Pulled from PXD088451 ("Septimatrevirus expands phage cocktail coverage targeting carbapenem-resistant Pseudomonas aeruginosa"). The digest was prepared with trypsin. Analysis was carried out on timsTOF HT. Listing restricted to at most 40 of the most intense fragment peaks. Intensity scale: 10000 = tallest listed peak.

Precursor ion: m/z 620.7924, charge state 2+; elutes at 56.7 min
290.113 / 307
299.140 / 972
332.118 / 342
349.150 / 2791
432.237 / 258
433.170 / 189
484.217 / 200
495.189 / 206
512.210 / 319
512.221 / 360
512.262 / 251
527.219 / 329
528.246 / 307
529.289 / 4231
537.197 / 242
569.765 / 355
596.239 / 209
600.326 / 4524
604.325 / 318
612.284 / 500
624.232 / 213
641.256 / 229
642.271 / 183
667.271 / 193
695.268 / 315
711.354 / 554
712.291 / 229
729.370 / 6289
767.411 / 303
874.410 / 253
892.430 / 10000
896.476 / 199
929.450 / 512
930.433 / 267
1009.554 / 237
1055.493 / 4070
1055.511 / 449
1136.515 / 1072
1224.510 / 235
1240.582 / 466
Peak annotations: 432.237 -> y3, 529.289 -> y4, 600.326 -> y5, 729.370 -> y6, 892.430 -> y7, 1055.493 -> y8, 528.246 -> y8^2, 349.150 -> b3, 512.210 -> b4, 641.256 -> b5, 712.291 -> b6, 512.262 -> y4-17, 711.354 -> y6-18, 874.410 -> y7-18, 332.118 -> b3-17, 495.189 -> b4-17, 624.232 -> b5-17, 695.268 -> b6-17, 484.217 -> a4, 612.284 -> prec-17^2
Match: NAYYEAPWAR - 0.99
Elemental formula: C58H77N15O16
Precursor error: +2.4 ppm
Intensity explained: 83%
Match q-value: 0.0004
Measured neutral mass: 1239.570 Da
Order not shown by the fragments: N1-A2, W8-R10